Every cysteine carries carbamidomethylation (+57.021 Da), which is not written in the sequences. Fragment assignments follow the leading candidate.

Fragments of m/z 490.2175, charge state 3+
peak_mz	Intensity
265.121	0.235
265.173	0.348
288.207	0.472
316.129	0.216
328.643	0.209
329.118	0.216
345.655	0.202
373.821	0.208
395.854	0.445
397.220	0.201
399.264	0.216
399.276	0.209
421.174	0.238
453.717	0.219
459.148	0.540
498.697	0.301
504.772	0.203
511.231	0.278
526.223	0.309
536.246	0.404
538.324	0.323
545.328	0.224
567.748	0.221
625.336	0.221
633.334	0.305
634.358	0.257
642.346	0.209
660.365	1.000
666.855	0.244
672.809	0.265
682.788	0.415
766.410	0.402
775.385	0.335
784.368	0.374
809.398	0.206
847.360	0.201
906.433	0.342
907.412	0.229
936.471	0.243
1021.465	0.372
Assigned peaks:
288.21,y2+
399.28,y3-NH3+
453.72,y7++
511.23,y8++
642.35,y5-H2O+
660.37,y5+
775.39,y6+
906.43,y7+
1021.47,y8+
Hits:
#1 NFGEDMDDEKLR	70%
#2 NFGEDMDDERLK	15%

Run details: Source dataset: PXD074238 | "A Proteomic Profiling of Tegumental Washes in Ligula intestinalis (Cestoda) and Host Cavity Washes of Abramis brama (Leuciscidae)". Proteolysis: trypsin. The mass spectrometer used for acquisition was timsTOF Pro.